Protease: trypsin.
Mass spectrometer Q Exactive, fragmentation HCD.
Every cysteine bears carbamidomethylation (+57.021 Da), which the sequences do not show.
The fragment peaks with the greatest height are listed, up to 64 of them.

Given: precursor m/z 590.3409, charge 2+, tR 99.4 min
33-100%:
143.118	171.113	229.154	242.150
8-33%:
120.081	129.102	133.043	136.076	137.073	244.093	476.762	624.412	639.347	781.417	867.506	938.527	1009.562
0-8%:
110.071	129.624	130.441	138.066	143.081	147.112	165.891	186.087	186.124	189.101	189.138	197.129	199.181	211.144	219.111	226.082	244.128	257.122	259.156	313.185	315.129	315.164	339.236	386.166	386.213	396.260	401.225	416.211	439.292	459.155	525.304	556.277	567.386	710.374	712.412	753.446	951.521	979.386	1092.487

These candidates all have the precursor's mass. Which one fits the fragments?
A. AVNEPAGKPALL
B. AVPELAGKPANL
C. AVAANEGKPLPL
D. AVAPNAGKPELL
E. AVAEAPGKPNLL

AVAANEGKPLPL, choice C.

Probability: 99%
Labelled peaks: internal AA = 143.081; a2 = 143.118; b2 = 171.113; internal AN = 186.087; internal GK = 186.124; y2-H2O = 211.144; internal NE-H2O = 226.082; y2 = 229.154; b3 = 242.150; internal NE = 244.093; internal AAN = 257.122; b4 = 313.185; internal ANE = 315.129; internal EGK = 315.164; internal KPL = 339.236; internal AANE = 386.166; internal GKPL = 396.260; y4 = 439.292; b6 = 556.277; y5 = 567.386; y6 = 624.412; y7 = 753.446; y8 = 867.506; y9 = 938.527; b10 = 951.521; y10 = 1009.562